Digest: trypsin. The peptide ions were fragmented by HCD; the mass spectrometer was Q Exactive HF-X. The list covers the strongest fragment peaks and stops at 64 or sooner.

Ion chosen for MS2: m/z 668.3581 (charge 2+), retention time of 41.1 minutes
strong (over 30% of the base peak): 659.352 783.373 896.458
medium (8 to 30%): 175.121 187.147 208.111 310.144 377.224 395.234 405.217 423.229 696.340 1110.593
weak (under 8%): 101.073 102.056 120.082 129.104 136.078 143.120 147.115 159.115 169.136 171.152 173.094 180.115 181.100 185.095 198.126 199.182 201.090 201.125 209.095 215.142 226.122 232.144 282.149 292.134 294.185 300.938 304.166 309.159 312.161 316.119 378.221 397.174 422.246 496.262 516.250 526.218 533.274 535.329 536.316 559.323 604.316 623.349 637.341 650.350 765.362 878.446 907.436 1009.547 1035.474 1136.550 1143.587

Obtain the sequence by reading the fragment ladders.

A precursor at m/z 668.3581 with charge 2+ means a neutral mass of 1334.702 Da.

y series, reading in from the C-terminus, initial value water plus a proton (19.018):
y1 175.121: +156.103 = R
y2 304.166: +129.045 = E
y3 405.217: +101.051 = T
y4 533.274: +128.057 = Q
y5 696.340: +163.066 = Y
y6 783.373: +87.033 = S
y7 896.458: +113.085 = L/I
y8 1009.547: +113.089 = L/I
y9 1110.593: +101.046 = T
Last y -> MH+ (whole peptide): 225.12 = tentatively P + Q, order unknown

That gives [225.12 Da]TLLSYQTER; these steps do not settle the rest. Any L could be I.

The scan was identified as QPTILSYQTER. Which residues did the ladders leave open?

The gap of 225.12 is QP, calculated 225.111.
The peptide's calculated mass is 1334.683 Da.

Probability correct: 0.99
Fragment ions:
659.352: parent-H2O++
783.373: y6
896.458: y7
187.147: internal-TI-CO
208.111: b2-H2O
423.229: b4-NH3
1110.593: y9
696.340: y5
405.217: y3
175.121: y1
310.144: b3-NH3
533.274: y4
1009.547: y8
209.095: b2-NH3
215.142: internal-TI
536.316: b5-NH3
309.159: b3-H2O
201.125: internal-LS
226.122: b2
422.246: b4-H2O
304.166: y2
878.446: y7-H2O
1143.587: b10-H2O
765.362: y6-H2O
623.349: b6-NH3
101.073: a1
292.134: internal-YQ
136.078: immonium Y
535.329: b5-H2O
516.250: y4-NH3
102.056: immonium E
198.126: a2